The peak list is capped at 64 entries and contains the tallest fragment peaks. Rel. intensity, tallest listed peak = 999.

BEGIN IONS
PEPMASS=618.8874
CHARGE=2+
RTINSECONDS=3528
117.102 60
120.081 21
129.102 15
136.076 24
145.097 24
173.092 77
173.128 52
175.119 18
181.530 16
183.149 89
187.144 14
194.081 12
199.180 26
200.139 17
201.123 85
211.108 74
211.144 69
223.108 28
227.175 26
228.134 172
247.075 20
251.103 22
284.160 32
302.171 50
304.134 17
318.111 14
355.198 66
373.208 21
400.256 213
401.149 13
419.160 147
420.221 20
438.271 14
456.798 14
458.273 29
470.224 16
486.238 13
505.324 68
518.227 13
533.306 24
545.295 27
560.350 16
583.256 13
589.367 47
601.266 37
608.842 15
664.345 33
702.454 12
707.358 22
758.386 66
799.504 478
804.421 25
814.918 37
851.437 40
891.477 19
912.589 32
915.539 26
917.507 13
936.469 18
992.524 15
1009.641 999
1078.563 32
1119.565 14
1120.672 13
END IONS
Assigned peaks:
| m/z | ion |
|---|---|
| 175.119 | y1 +R |
| 589.367 | y5 |
| 702.454 | y6 +I |
| 799.504 | y7 +P |
| 400.256 | y7^2 |
| 912.589 | y8 +L |
| 456.798 | y8^2 |
| 1009.641 | y9 +P |
| 505.324 | y9^2 |
| 228.134 | b2 +VQ |
| 438.271 | b4 +PL |
| 1120.672 | y10-NH3 |
| 560.350 | y10-H2O^2 |
| 211.108 | b2-NH3 |
| 200.139 | a2 |
| 173.128 | internal IS-CO |
| 183.149 | internal PL-CO |
| 199.180 | internal II-CO |
| 201.123 | internal IS |
| 211.144 | internal PL |
| 227.175 | internal II |
| 284.160 | internal IST-H2O |
| 302.171 | internal IST |
Potential peptides:
  VQPLPISTIIR	0.99
Molecular formula: C57H101N15O15
Calculated monoisotopic mass: 1235.7602 Da
Precursor error: +0.1 ppm
Cleavages seen: 6 of 10
Source protein: E3 ubiquitin-protein ligase MSL2 (MSL2, Q9HCI7)
Position in protein: 352-362
Protein's organism: Homo sapiens
Observed mass: 1235.760 Da
Residues the ladder does not order: V1-Q2, S7-I10

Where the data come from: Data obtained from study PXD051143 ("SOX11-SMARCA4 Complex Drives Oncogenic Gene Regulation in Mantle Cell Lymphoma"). The sample material stems from Homo sapiens. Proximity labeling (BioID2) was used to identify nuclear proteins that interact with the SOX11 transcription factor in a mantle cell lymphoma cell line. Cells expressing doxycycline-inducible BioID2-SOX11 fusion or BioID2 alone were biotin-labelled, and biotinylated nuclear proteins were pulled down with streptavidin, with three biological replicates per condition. Sample details: strain: JVM2; material: nuclear protein extract; genotype: BioID2 only (control); treatment: doxycycline 0.1 ug/mL and biotin 50 uM; time: 24 h; extract: streptavidin pull-down of biotinylated proteins. Proteins were proteolysed with trypsin. Instrument used: Orbitrap Fusion Lumos. Fragmentation used: HCD.